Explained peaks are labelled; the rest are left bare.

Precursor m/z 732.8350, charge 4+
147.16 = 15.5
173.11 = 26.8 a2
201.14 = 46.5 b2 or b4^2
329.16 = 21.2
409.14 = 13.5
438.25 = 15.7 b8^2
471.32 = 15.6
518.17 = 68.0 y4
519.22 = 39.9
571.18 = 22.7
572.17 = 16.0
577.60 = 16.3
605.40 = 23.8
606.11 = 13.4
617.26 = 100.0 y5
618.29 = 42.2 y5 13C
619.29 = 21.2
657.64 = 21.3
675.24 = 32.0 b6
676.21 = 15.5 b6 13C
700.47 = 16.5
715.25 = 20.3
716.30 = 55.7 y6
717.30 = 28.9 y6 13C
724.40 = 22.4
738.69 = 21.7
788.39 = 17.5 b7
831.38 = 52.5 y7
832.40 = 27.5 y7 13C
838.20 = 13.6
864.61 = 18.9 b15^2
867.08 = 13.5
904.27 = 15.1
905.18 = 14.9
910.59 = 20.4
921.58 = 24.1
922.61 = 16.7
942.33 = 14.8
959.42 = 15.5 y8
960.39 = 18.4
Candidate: AEISHHISSC(+57.02)DDKSC(+57.02)IEQDVVNQTR 0.99
Modified residues: carbamidomethylation on C10 and carbamidomethylation on C15
Chemical formula: C117H190N38O46S2
Share of listed intensity explained: 54%
Backbone bonds with an ion: 9 of 24
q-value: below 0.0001
Source protein: Gametocyte-specific factor 1 (Gtsf1, Q9DAN6)
Position in protein: 62-86
Organism: Mus musculus
Measured neutral mass: 2927.311 Da
Stretches of unproven order: A1-H6, S9-C15, I16-E17, N22-R25

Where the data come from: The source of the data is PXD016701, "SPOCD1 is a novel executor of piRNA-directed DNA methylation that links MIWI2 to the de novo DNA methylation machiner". The material is from Mus musculus. Sample conditions: material: foetal testis; time: embryonic day 16.5; genotype: Spocd1 HA-tagged (Spocd1HA/+); treatment: benzonase; extract: anti-HA immunoprecipitation. Digestion was done with trypsin. MS/MS on Orbitrap Fusion Lumos, fragmentation by HCD. Expect fragment mass errors of up to 0.5 m/z.